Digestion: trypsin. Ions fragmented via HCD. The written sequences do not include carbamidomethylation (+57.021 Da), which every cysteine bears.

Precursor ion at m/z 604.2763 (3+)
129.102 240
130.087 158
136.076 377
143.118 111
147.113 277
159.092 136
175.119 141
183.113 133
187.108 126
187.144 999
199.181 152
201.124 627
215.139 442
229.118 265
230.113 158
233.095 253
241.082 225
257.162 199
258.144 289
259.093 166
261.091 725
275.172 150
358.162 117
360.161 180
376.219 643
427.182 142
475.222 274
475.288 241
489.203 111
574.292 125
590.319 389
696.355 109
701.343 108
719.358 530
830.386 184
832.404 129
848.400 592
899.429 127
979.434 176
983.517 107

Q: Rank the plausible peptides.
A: TIMEVEEMEEDVTQK
Estimated confidence: 99%

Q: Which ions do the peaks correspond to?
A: y1-18 (129.102), y1-17 (130.087), y1 (147.113), VT-18 internal (183.113), a2 (187.144), VT internal (201.124), b2 (215.139), EV internal (229.118), TQ internal (230.113), ME-28 internal (233.095), EE-18 internal (241.082), y2-18 (257.162), y2-17 (258.144), EE internal (259.093), ME internal (261.091), y2 (275.172), EVE internal (358.162), MEV internal (360.161), y3 (376.219), b4 (475.222), y4 (475.288), MEVE internal (489.203), b5 (574.292), y5 (590.319), y6-18 (701.343), y6 (719.358), y7-18 (830.386), y7 (848.400), y8 (979.434)

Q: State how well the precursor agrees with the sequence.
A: The theoretical value, m/z 604.2744, yields a relative error of +3.2 ppm.

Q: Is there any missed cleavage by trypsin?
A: No, none.